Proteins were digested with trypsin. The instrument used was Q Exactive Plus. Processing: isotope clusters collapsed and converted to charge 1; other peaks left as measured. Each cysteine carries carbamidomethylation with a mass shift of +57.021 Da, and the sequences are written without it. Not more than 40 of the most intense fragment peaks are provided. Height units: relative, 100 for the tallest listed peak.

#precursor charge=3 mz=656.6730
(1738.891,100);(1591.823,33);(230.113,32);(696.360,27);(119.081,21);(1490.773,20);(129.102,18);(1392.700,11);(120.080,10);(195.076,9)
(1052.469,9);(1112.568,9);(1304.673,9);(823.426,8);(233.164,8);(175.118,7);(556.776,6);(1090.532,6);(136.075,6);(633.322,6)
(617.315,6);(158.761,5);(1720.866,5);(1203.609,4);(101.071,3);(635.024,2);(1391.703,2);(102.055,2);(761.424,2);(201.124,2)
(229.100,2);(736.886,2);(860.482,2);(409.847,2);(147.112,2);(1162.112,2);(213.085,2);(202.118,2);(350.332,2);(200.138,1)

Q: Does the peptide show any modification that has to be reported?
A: No, nothing to report.

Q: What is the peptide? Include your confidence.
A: TQFTVSTLDDVKNSGSIR, high, 99%

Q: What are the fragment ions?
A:
mz,ion
101.071,Q immonium
120.080,F immonium
175.118,y1
201.124,internal TV
202.118,a2
213.085,b2-NH3
230.113,b2
633.322,y6
696.360,y13^2
736.886,y14-H2O^2
761.424,y7
860.482,y8
1090.532,y10
1304.673,y12
1391.703,y13
1490.773,y14
1591.823,y15
1720.866,y16-H2O
1738.891,y16

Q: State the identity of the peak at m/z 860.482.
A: The ion y8 accounts for m/z 860.482: the last 8 residues (VKNSGSIR), charge 1+.

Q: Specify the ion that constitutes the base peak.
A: mz=1738.891; ion=y16; description=the last 16 residues (FTVSTLDDVKNSGSIR), charge 1+

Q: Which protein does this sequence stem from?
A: S phase cyclin A-associated protein in the endoplasmic reticulum (SCAPER, Q9BY12), residues 344 to 361.